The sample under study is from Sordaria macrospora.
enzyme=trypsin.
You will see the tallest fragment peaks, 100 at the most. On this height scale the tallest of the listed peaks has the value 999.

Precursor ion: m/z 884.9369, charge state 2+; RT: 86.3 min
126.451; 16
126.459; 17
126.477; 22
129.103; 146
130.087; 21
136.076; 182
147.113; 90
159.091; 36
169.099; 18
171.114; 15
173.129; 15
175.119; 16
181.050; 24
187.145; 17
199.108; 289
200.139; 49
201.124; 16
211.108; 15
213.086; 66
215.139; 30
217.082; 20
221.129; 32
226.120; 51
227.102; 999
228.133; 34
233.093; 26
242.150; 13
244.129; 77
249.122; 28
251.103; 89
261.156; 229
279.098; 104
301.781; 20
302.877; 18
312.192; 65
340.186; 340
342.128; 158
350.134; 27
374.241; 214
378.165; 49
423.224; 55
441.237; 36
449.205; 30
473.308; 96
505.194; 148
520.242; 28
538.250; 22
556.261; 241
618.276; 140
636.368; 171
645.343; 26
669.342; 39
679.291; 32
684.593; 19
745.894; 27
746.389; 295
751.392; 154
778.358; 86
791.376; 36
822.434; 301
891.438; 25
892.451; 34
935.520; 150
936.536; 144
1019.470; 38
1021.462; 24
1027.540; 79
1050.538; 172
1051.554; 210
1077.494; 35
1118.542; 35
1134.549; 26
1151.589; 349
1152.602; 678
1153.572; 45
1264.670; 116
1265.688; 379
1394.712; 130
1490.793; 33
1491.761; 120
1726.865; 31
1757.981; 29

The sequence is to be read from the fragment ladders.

The precursor sits at m/z 884.9369 with charge 2+, so the neutral mass is 1767.859 Da.

y series from the C-terminal end, starting value H2O + H+ (19.018):
y1 147.113: +128.095 = K
y2 261.156: +114.043 = N
y3 374.241: +113.085 = L/I
y4 473.308: +99.067 = V
y5 636.368: +163.060 = Y
y6 751.392: +115.024 = D
y7 822.434: +71.042 = A
y8 935.520: +113.086 = L/I
y9 1050.538: +115.018 = D
y10 1151.589: +101.051 = T
y11 1264.670: +113.081 = L/I
Delta mass, final y ion to intact peptide (MH+): 504.20 = a gap of unknown composition

b series, N-terminal end first, starting from the mass of a proton (1.007):
b2 279.098: +278.091 = perhaps D + Y, or F + M, or M + M(+15.99) (order unknown)
b4 505.194: +226.096 = perhaps E + P (order unknown)
b5 618.276: +113.082 = L/I

Together the steps give [278.091 Da][226.096 Da]LTDLADYVLNK, with each open stretch written as its mass. Each L may be isoleucine.

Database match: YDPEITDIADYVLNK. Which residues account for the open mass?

Gap 278.091 -> YD (278.090)
Gap 226.096 -> PE (226.095)
Calculated mass 1767.857 Da; observed 1767.859 Da.

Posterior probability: 0.99
Assigned peaks: 1151.589 -> y10 | 340.186 -> internal PEI | 822.434 -> y7 | 556.261 -> internal PEITD | 261.156 -> y2 | 374.241 -> y3 | 136.076 -> imm(Y) | 1050.538 -> y9 | 636.368 -> y5 | 342.128 -> internal DPE | 751.392 -> y6 | 935.520 -> y8 | 505.194 -> b4 | 129.103 -> y1-H2O | 618.276 -> b5 | 1264.670 -> y11 | 279.098 -> b2 | 473.308 -> y4 | 147.113 -> y1 | 251.103 -> a2 | 244.129 -> y2-NH3 | 378.165 -> internal DYV | 669.342 -> internal PEITDI | 441.237 -> internal PEIT | 1490.793 -> y13 | 449.205 -> internal ADYV | 745.894 -> y13^2+ | 350.134 -> internal ADY | 130.087 -> y1-NH3